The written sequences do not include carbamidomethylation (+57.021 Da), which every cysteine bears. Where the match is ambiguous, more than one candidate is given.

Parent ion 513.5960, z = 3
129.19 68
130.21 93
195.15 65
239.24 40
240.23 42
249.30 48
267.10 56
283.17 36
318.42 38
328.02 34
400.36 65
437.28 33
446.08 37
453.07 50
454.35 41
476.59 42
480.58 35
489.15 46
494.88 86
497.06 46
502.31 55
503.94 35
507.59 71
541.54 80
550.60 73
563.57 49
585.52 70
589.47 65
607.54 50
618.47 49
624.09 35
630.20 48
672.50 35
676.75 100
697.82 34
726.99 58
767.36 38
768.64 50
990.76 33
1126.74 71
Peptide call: GHLRPSFHGHHEK (confidence 0.90)
Mods: none
Elemental formula: C68H99N25O17
Precursor error: +0.7 ppm
Bonds covered: 4 of 12
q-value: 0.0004
Protein's organism: Homo sapiens
Measured neutral mass: 1537.766 Da
Ion assignments:
129.19  y1-H2O
195.15  b2
550.60  y4
607.54  y5
1126.74  b10

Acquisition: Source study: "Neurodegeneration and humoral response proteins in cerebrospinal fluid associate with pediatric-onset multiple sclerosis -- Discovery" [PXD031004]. The origin of the sample is Homo sapiens. Conditions of this sample: material: cerebrospinal fluid; time: first demyelinating attack. Digestion of the proteins employed trypsin. Spectra were acquired on Orbitrap Fusion. Expect fragment mass errors of up to 0.5 m/z.